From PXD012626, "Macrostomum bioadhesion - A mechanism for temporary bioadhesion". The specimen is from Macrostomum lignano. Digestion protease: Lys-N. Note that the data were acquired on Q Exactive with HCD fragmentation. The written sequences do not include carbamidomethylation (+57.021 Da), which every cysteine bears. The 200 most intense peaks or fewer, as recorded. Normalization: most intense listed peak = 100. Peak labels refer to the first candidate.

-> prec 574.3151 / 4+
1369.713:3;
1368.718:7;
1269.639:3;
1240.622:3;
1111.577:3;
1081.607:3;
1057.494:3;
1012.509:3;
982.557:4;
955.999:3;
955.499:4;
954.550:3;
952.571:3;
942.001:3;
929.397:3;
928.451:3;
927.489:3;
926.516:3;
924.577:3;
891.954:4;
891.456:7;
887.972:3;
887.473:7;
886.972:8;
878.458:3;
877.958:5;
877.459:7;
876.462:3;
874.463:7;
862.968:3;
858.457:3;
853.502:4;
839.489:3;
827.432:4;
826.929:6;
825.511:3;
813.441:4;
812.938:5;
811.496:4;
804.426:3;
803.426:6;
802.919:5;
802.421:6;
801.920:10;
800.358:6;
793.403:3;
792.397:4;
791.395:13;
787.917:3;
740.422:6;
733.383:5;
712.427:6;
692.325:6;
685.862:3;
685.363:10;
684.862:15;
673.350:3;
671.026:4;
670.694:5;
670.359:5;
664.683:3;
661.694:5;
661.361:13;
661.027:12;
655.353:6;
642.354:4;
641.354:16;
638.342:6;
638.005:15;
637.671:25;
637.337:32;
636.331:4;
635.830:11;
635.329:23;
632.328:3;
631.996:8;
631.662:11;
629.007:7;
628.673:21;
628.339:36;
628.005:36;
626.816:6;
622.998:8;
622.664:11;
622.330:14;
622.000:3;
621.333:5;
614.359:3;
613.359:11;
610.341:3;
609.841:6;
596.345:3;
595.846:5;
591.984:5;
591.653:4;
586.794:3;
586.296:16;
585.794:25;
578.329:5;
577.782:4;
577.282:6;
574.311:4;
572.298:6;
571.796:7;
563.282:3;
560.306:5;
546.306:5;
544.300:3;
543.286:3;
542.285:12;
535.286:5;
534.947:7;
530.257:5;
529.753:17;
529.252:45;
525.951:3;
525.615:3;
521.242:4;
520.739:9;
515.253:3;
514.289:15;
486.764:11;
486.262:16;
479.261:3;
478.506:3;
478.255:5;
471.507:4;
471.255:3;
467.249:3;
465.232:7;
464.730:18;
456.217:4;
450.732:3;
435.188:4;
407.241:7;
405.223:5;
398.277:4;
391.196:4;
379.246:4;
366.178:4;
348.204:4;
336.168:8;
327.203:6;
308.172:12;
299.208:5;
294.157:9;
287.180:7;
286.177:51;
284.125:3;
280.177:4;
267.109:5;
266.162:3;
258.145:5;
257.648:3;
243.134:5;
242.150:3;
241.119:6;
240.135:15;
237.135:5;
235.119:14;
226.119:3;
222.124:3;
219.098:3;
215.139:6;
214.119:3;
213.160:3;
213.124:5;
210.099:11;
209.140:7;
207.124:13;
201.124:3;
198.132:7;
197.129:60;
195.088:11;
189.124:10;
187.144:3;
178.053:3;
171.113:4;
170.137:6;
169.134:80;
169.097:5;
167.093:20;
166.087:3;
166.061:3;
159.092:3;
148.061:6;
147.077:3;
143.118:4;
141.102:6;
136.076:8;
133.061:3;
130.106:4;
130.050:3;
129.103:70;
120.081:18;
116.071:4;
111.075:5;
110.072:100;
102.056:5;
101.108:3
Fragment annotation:
mz,ion
101.11,a1
102.06,imm(E)
110.07,imm(H)
111.08,imm(H) isotope
120.08,imm(F)
171.11,y2-H2O
189.12,y2
240.14,b2-H2O
241.12,b2-NH3
258.15,b2
286.18,y3
287.18,y3 isotope
294.16,int. GHV
308.17,int. HIG
348.20,int. PHI
366.18,int. EVH
405.22,int. PHIG
407.24,int. IGHV
435.19,int. ESAF
456.22,b8-NH3 2+
464.73,b8 2+
465.23,b8 2+ isotope
479.26,int. VHEI
520.74,b9-NH3 2+
521.24,b9-NH3 2+ isotope
529.25,b9 2+
529.75,b9 2+ isotope
530.26,b9 2+ 2nd isotope
534.95,b14 3+
535.29,a5
542.29,int. PHIGH
543.29,int. PHIGH isotope
563.28,b5
574.31,parent 4+
577.28,b10-NH3 2+
577.78,b10-NH3 2+ isotope
585.79,b10 2+
586.30,b10 2+ isotope
586.79,b10 2+ 2nd isotope
591.65,b16 3+
591.98,b16 3+ isotope
626.82,b11-NH3 2+
635.33,b11 2+
635.83,b11 2+ isotope
636.33,b11 2+ 2nd isotope
637.34,b17 3+
637.67,b17 3+ isotope
638.01,b17 3+ 2nd isotope
638.34,b17 3+ 3rd isotope
641.35,int. PHIGHV
642.35,int. PHIGHV isotope
670.36,b18 3+
670.69,b18 3+ isotope
671.03,b18 3+ 2nd isotope
684.86,b12 2+
685.36,b12 2+ isotope
685.86,b12 2+ 2nd isotope
692.33,b6
733.38,b13 2+
791.40,b7
792.40,b7 isotope
793.40,b7 2nd isotope
801.92,b14 2+
802.42,b14 2+ isotope
802.92,b14 2+ 2nd isotope
803.43,b14 2+ 3rd isotope
858.46,b15 2+
886.97,b16 2+
887.47,b16 2+ isotope
887.97,b16 2+ 2nd isotope
926.52,y9
928.45,b8
955.50,b17 2+
956.00,b17 2+ isotope
1057.49,b9
1269.64,b11
1368.72,b12
1369.71,b12 isotope
Peptide: KESAFEVHEIVVPHIGHVPVA
Match probability: 0.99
Lower-ranked matches: none close
Theoretical neutral mass: 2293.2219 Da
Precursor mass error: +4.1 ppm
Matched intensity: 46%
Cleavages seen: 16 of 20
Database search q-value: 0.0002
Measured neutral mass: 2293.231 Da
Residues whose order the peaks leave open: K1-E2, S3-F5, V20-A21